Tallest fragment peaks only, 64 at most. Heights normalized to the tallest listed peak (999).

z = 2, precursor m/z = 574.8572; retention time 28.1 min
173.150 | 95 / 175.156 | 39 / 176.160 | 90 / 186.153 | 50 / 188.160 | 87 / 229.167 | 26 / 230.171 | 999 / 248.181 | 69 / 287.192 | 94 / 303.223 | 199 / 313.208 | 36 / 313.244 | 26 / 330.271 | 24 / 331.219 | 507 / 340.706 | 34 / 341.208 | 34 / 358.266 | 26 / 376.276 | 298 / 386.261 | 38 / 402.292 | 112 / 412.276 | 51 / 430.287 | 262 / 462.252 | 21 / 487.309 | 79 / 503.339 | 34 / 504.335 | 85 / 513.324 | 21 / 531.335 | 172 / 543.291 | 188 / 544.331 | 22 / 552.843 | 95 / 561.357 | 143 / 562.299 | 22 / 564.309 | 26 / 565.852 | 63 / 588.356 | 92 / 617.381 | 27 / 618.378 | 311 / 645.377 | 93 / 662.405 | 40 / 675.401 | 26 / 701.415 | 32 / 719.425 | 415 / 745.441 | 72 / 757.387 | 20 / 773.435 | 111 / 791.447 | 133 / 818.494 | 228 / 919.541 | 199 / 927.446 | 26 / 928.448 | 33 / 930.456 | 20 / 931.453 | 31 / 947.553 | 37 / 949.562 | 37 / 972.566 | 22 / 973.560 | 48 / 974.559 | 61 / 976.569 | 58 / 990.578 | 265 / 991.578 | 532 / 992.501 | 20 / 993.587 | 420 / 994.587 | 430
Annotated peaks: 230.171 [tag ion], 287.192 [b1], 358.266 [a2], 376.276 [y1], 386.261 [b2], 487.309 [b3], 504.335 [y2], 544.331 [b4], 565.852 [precursor-18^2], 588.356 [y3-17], 617.381 [a5], 645.377 [b5], 662.405 [y4], 745.441 [y5-18], 773.435 [b6]
Best match: [TMT6plex]-GVTGTQK[TMT6plex]
Reliability: probable, 90%
PTMs: a TMT 6/10/11-plex tag on the N-terminus and a TMT 6/10/11-plex tag on K7 | Formula: C44[13C]8H91N11[15N]2O15 | Calculated monoisotopic mass: 1147.6967 Da | Matched intensity: 27% | Bond coverage: 6 of 6 | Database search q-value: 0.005 | Protein match: E3 ubiquitin-protein ligase HECW2 (Hecw2, Q6I6G8) | Protein positions: 112-118 | Residues whose order the peaks leave open: none

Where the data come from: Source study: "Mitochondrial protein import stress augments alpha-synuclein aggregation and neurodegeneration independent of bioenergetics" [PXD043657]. This one is from Mus musculus. The proteins had been digested by trypsin. Source instrument: Orbitrap Fusion Lumos.